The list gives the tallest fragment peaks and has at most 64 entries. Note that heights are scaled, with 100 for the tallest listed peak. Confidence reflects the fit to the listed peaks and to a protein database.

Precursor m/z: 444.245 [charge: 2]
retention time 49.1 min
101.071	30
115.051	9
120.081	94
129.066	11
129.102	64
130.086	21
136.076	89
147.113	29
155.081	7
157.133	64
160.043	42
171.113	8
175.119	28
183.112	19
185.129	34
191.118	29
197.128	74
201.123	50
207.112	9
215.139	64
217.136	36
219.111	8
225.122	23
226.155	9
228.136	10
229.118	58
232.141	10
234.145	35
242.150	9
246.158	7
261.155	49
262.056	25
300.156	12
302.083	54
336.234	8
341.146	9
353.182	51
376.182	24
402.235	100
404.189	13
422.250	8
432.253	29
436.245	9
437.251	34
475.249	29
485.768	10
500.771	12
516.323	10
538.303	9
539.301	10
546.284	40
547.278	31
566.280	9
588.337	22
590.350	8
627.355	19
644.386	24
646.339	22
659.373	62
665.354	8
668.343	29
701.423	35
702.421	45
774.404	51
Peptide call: IDLAVDNK
ID confidence: 0.99
Chemical formula: C38H66N10O14 | Intensity explained: 26% | Backbone bonds with an ion: 7 of 7 | Observed mass: 886.475 Da
Peak labels: 129.102 [y1-18], 130.086 [y1-17], 147.113 [y1], 201.123 [a2], 229.118 [b2], 261.155 [y2], 300.156 [internal-DLA], 376.182 [y3], 475.249 [y4], 546.284 [y5], 659.373 [y6], 774.404 [y7]

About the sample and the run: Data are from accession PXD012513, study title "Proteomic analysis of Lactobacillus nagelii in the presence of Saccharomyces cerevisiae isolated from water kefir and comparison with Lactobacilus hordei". Sample conditions: organism: Liquorilactobacillus hordei; strain: TMW 1.1822; material: whole culture cells; treatment: none (single culture); time: 10 hour; medium: water kefir medium. Cleavage enzyme: trypsin. Acquisition: HCD on Q Exactive HF.